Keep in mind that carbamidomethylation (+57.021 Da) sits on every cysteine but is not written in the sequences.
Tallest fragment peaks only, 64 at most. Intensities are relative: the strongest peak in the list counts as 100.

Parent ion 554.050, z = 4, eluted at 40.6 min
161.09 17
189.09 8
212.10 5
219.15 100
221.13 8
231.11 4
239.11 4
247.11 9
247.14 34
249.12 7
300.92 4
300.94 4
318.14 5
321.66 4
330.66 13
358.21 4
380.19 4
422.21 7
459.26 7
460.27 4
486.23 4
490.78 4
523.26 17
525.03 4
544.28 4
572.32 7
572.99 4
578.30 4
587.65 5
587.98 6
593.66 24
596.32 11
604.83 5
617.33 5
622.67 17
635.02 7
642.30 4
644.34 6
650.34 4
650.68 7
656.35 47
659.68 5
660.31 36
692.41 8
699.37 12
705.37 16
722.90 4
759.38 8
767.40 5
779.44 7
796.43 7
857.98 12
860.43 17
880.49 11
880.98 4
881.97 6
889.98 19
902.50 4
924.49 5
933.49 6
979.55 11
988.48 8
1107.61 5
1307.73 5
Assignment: VFTSPIRPDIVQTVHTGM(ox)AK
How sure: 0.99
Matched intensity: 75%; Backbone bonds with an ion: 11 of 19
Peak annotations:
m/z 219.15: a2
m/z 656.35: y18+++
m/z 660.31: y6
m/z 247.14: b2
m/z 593.66: y16+++
m/z 889.98: y16++
m/z 622.67: y17+++
m/z 523.26: y5
m/z 860.43: y8
m/z 161.09: int(TS-CO)
m/z 705.37: y19+++
m/z 330.66: y6++
m/z 857.98: y16-CH4SO++
m/z 596.32: y6-CH4SO
m/z 759.38: y7
m/z 988.48: y9
m/z 692.41: int(PIRPDI)
m/z 221.13: int(FT-CO)
m/z 189.09: int(TS)
m/z 422.21: y4
m/z 459.26: y5-CH4SO
m/z 796.43: y8-CH4SO
m/z 249.12: int(FT)
m/z 933.49: y17++
m/z 604.83: b11-NH3++
m/z 924.49: y17-H2O++
m/z 544.28: y10++
m/z 380.19: y7++
m/z 642.30: y6-H2O
m/z 321.66: y6-H2O++
m/z 880.98: y16-H2O++
m/z 358.21: y4-CH4SO
m/z 486.23: y9-NH3++
m/z 239.11: int(HT)
m/z 231.11: int(FT-H2O)

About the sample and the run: Recorded for this sample: organism: Botrytis cinerea; strain: B05.10; material: mycelium; genotype: wild type; medium: YEPD; extract: anti-lactyllysine enriched tryptic peptides. Digestion protease: trypsin. The fragmentation method was HCD, and the measurements were made on Q Exactive HF.